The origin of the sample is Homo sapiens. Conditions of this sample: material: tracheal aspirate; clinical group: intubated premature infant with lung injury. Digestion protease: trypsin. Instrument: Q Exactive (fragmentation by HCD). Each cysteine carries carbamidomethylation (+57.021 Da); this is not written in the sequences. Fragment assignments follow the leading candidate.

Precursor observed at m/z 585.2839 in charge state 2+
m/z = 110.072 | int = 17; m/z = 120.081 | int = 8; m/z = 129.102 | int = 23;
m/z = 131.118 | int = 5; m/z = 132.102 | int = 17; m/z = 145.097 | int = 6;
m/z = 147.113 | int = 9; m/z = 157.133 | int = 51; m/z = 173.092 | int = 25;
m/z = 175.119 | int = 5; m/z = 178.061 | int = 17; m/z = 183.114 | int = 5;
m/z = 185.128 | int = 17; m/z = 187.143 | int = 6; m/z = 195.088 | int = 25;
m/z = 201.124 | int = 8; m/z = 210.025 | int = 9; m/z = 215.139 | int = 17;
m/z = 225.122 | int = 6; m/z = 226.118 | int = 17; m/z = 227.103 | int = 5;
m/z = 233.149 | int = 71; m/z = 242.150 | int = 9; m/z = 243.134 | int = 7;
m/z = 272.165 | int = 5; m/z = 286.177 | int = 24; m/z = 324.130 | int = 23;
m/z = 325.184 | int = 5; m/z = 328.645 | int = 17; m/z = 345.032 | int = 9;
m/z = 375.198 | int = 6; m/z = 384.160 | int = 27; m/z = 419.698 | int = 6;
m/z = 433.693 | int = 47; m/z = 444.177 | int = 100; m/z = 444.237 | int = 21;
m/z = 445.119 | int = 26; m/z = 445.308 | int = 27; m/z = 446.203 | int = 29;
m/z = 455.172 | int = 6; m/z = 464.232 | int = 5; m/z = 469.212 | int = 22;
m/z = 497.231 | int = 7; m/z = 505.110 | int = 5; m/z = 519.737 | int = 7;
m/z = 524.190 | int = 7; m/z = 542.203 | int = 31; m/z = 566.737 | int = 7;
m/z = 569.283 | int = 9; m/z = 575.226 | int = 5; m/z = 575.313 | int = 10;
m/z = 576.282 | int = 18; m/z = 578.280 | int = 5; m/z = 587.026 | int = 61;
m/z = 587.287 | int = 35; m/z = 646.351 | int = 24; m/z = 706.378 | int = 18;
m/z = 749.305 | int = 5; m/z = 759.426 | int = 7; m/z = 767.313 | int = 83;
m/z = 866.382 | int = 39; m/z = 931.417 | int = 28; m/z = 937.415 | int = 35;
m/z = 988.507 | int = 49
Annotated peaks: {"767.313": "b7", "233.149": "y2", "433.693": "b8 2+", "866.382": "b8", "937.415": "b9", "542.203": "b5", "384.160": "b7 2+", "195.088": "b2", "173.092": "int(AT)", "286.177": "y3-H2O", "324.130": "b3", "469.212": "b9 2+", "576.282": "precursor-H2O 2+", "110.072": "H immonium", "132.102": "y1", "226.118": "int(PQ)", "215.139": "y2-H2O", "519.737": "b10 2+", "524.190": "b5-H2O", "145.097": "int(AT-CO)", "455.172": "b4", "749.305": "b7-H2O", "325.184": "int(PQV)"}
Sequence: GHEMSPQVATL
Est. probability: 99%
Formula: C49H80N14O17S
Calculated monoisotopic mass: 1168.5547 Da
Intensity explained: 45%
Backbone bonds with an ion: 8 of 10
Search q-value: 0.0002
Neutral mass: 1168.553 Da
Specificity: one end was not made by the enzyme
Order not shown by the fragments: G1-H2, P6-Q7